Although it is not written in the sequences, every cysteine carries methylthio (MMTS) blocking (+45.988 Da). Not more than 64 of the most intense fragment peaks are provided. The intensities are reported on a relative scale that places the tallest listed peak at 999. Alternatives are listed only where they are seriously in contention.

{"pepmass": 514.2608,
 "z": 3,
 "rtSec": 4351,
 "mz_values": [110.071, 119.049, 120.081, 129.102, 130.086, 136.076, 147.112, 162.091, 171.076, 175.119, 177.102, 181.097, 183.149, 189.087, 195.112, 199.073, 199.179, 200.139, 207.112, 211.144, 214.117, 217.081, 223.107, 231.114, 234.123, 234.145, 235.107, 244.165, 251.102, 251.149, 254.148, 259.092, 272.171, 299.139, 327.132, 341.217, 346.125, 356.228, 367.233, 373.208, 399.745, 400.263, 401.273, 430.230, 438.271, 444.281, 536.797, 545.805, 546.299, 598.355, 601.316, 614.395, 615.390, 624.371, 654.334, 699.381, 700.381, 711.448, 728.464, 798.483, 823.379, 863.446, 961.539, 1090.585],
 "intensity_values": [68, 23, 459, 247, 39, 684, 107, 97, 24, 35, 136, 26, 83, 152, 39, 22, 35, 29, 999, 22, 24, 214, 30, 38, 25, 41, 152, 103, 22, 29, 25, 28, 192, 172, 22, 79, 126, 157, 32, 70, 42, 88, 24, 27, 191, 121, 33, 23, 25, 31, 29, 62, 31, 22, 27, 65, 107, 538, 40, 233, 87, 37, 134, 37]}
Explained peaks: 207.11 -> a2, 136.08 -> Imm-Y, 711.45 -> y6, 120.08 -> Imm-F, 798.48 -> y7, 217.08 -> internal SE, 272.17 -> y2, 356.23 -> y6++, 189.09 -> internal SE-CO, 235.11 -> b2, 961.54 -> y8, 346.13 -> internal SEE, 400.26 -> y3, 614.40 -> y5, 399.75 -> y7++, 1090.59 -> y9, 175.12 -> y1, 536.80 -> y9-H2O++, 223.11 -> internal YS-CO, 601.32 -> y10-H2O++, 259.09 -> internal EE, 251.10 -> internal YS
Top hit: SFSEEYSPTIKPR - 99%
Mods: none | Monoisotopic mass: 1539.7569 Da | Explained intensity: 64% | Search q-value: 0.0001 | Protein: Mitochondrial Rho GTPase 1 (GEM1, P39722) | Protein positions: 472-484 | Residues whose order the peaks leave open: S1-F2, S3-E4, T9-I10

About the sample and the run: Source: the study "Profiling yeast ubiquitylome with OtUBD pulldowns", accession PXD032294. Organism of origin: Saccharomyces cerevisiae. Enzyme used for proteolysis: trypsin. The instrument used was Q Exactive.